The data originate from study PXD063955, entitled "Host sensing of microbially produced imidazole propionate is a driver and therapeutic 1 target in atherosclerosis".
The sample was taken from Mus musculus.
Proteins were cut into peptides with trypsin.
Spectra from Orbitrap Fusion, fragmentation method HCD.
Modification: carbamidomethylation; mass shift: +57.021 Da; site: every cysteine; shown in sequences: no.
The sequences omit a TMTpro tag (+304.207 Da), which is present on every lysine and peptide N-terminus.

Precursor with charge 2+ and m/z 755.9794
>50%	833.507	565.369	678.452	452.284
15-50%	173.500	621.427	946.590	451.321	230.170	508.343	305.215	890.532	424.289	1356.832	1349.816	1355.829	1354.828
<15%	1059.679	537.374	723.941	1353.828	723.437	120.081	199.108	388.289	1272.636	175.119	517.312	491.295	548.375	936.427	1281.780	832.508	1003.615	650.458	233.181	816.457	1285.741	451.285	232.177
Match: FILPDLGK
P(correct): 99%
Also possible: none in contention
Elemental formula: C60[13C]14H121N11[15N]4O17 | Mass error: +1.8 ppm | Intensity explained: 66% | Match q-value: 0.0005 | From protein: Alpha-1-antiproteinase (SERPINA1, P34955) | Organism: Bos taurus | Observed mass: 1509.944 Da | Cleavage: one end was not made by the enzyme | Order not shown by the fragments: P4-D5
Fragment assignments: 833.51 = y5+; 565.37 = b2+; 678.45 = b3+; 452.28 = b1+; 621.43 = y3+; 946.59 = y6+; 451.32 = y1+; 508.34 = y2+; 305.22 = whole tag; 890.53 = b5+; 424.29 = a1+; 1059.68 = y7+; 537.37 = a2+; 120.08 = imm(F); 1003.62 = b6+; 650.46 = a3+